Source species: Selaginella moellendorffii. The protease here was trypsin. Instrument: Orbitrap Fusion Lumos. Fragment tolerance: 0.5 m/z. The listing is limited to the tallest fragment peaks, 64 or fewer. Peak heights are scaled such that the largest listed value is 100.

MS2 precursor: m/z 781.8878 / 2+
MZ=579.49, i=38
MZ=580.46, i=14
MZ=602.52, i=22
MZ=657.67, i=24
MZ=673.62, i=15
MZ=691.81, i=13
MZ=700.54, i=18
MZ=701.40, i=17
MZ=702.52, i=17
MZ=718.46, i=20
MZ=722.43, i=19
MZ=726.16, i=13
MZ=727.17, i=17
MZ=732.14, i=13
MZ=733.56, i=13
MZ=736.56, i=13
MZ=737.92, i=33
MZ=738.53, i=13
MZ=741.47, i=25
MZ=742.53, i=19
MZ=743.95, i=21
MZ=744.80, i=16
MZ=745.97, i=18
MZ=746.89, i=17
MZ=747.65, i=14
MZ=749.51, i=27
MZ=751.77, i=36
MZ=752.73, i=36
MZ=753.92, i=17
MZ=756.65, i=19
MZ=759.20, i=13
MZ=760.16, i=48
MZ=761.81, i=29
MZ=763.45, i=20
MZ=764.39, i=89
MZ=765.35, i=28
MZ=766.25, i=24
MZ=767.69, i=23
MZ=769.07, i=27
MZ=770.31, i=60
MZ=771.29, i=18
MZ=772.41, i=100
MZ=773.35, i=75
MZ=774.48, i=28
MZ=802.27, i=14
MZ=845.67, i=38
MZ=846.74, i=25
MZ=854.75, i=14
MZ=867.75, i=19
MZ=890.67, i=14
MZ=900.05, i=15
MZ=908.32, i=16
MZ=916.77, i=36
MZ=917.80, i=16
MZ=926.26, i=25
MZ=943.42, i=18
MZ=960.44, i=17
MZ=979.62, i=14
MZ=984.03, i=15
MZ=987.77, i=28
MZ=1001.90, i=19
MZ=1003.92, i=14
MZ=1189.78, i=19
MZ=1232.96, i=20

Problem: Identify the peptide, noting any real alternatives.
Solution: NDTSSAAAATADIINK (99%)

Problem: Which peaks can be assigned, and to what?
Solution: 602.52 [y5] | 673.62 [y6] | 845.67 [y8] | 916.77 [y9] | 987.77 [y10] | 1232.96 [y13] | 718.46 [b8] | 890.67 [b10] | 1189.78 [b13] | 700.54 [b8-H2O] | 846.74 [y8 M+1] | 917.80 [y9 M+1]

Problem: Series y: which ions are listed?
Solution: y5, y6, y8, y9, y10 and y13.

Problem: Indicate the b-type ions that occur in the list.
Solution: b8, b10 and b13.

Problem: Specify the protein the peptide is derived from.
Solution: SMP-LTD domain-containing protein (SELMODRAFT_438325, D8QW50), residues 466 to 481; it is shared, with other genes numbering 1.